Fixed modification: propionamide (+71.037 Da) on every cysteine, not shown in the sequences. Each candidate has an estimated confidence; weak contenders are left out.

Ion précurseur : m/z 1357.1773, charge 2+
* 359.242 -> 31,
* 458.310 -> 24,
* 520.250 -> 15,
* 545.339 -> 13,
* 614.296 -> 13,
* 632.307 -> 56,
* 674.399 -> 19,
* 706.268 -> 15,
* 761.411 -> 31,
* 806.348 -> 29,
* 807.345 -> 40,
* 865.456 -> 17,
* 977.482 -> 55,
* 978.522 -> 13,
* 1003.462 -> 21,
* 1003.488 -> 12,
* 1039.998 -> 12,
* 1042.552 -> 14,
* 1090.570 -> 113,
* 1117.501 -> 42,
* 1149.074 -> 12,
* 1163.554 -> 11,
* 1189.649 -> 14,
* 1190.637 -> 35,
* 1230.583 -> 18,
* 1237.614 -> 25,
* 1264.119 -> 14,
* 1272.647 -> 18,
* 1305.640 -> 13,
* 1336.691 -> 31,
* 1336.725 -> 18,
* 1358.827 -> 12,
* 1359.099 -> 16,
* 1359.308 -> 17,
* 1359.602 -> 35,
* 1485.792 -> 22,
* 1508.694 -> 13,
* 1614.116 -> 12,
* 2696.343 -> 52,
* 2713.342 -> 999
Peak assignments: 359.242 y3+ +ALR | 458.310 y4+ +V | 545.339 y5+ +S | 761.411 y7+ +SE | 977.482 y9+ +DT | 1090.570 y10+ +L | 1189.649 y11+ +V | 1336.725 y12+ +F | 632.307 b6+ | 806.348 b7+ +C | 1117.501 b10+ +PVD | 1230.583 b11+ +L | 614.296 b6-H2O+ | 2713.342 p+
Likeliest peptide: AVAFQDCPVDLFFVLDTSESVALR
Assignment confidence: high, 99%
Modified residues: only the fixed ones; Elemental formula: C123H189N29O38S; Precursor mass error: -2.5 ppm; Bond coverage: 12 of 23; From protein: Collagen alpha-1(VI) chain (COL6A1, P12109); Residues: 28-51; Species: Homo sapiens; Precursor neutral mass: 2712.340 Da

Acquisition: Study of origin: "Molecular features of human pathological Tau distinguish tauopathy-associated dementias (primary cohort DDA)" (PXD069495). The sample was taken from Homo sapiens. Sample details: material: cerebral cortex; clinical group: chronic traumatic encephalopathy; extract: sarkosyl-insoluble fraction. For digestion, trypsin was used. Instrument used: timsTOF Pro.